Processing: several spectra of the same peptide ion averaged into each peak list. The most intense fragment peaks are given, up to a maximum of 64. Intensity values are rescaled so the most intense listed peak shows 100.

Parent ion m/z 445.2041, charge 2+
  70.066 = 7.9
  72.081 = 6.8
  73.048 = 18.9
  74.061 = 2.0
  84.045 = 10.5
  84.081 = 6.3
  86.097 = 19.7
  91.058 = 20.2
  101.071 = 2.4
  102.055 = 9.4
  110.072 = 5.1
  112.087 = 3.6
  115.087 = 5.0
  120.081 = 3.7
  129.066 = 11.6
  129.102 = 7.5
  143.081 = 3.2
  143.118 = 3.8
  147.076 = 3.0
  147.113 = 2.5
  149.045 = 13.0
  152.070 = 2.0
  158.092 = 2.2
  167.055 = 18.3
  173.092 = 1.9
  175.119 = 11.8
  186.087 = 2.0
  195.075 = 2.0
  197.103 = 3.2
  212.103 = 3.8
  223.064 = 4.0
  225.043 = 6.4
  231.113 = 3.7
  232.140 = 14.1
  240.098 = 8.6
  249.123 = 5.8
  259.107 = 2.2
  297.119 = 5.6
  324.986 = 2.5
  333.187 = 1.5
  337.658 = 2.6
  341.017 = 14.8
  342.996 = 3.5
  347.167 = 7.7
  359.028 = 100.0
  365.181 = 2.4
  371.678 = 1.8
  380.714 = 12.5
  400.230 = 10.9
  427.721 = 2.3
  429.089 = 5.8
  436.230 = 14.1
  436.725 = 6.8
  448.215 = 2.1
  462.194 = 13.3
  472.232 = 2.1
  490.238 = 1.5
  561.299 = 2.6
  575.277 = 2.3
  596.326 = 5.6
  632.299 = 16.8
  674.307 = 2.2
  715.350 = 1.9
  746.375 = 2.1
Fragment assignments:
y1: 175.119
y2: 232.140
y3: 347.167
y4: 462.194
y5: 575.277
y6: 632.299
y1-NH3: 158.092
y7-H2O^2+: 371.678
b2-H2O: 240.098
b3-H2O: 297.119
a1: 102.055
imm. E-H2O: 84.045
imm. L/I: 86.097
imm. Q: 101.071
imm. R-NH3: 112.087
Top candidate: EQGLDDGR
Confidence: confident
Modifications: none
Molecular formula: C34H56N12O16
Calculated monoisotopic mass: 888.3937 Da
Explained intensity: 26%
Protein match: ATP-binding protein Uup (uup, P43672)
Organism: Escherichia coli
Residues whose order the peaks leave open: E1-Q2

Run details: Biological source: Escherichia coli. Fragmentation = HCD.